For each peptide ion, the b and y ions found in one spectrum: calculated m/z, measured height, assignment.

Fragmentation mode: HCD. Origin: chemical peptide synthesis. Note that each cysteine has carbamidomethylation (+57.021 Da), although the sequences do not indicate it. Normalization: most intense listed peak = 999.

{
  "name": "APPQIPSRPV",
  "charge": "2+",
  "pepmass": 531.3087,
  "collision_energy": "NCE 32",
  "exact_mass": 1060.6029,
  "data": [[169.097, 190, "b2"], [215.139, 20, "y2"], [266.150, 20, "b3"], [394.208, 50, "b4"], [447.264, 150, "y8 2+"], [495.790, 639, "y9 2+"], [507.293, 60, "b5"], [555.325, 450, "y5"], [668.409, 150, "y6"], [796.468, 90, "y7"], [893.520, 999, "y8"]]
}

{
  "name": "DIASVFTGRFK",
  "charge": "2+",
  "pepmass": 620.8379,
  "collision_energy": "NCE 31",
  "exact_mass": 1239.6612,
  "data": [[147.113, 320, "y1"], [229.118, 699, "b2"], [294.181, 80, "y2"], [300.155, 300, "b3"], [378.214, 70, "y6 2+"], [387.187, 210, "b4"], [427.748, 70, "y7 2+"], [471.264, 140, "y8 2+"], [506.782, 420, "y9 2+"], [563.324, 70, "y10 2+"], [608.352, 360, "y5"], [755.420, 999, "y6"], [854.488, 300, "y7"], [941.520, 500, "y8"], [1012.557, 519, "y9"], [1094.563, 40, "b10"]]
}

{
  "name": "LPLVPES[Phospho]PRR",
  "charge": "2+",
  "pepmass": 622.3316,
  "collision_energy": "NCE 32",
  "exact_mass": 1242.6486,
  "data": [[175.119, 160, "y1"], [211.144, 639, "b2"], [324.228, 500, "b3"], [411.187, 130, "y6 2+"], [423.297, 260, "b4"], [428.273, 90, "y3"], [460.721, 90, "y7 2+"], [565.790, 150, "y9 2+"], [595.271, 80, "y4"], [821.367, 999, "y6"], [920.435, 170, "y7"], [1033.519, 120, "y8"], [1130.572, 20, "y9"]]
}

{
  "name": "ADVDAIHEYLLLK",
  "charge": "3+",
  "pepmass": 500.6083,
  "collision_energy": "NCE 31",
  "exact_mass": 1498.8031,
  "data": [[147.113, 400, "y1"], [187.071, 420, "b2"], [260.197, 250, "y2"], [286.140, 220, "b3"], [373.281, 90, "y3"], [401.167, 140, "b4"], [458.269, 450, "y7 2+"], [514.811, 140, "y8 2+"], [550.329, 370, "y9 2+"], [607.843, 889, "y10 2+"], [649.428, 70, "y5"], [657.377, 999, "y11 2+"], [714.890, 719, "y12 2+"], [778.471, 240, "y6"], [915.530, 619, "y7"], [1028.614, 70, "y8"], [1214.678, 60, "y10"]]
}

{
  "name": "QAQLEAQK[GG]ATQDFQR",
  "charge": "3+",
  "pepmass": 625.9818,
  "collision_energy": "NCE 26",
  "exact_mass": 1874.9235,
  "data": [[175.119, 100, "y1"], [200.103, 200, "b2"], [283.140, 60, "y4 2+"], [328.162, 170, "b3"], [397.693, 120, "y6 2+"], [433.212, 50, "y7 2+"], [450.246, 160, "y3"], [554.281, 360, "y8 2+"], [565.273, 480, "y4"], [570.288, 80, "b5"], [618.310, 130, "y9 2+"], [641.325, 80, "b6"], [653.829, 599, "y10 2+"], [693.331, 460, "y5"], [718.350, 410, "y11 2+"], [769.384, 110, "b7"], [774.892, 519, "y12 2+"], [794.379, 999, "y6"], [838.921, 270, "y13 2+"], [865.416, 729, "y7"], [874.440, 150, "y14 2+"], [1107.554, 150, "y8"]]
}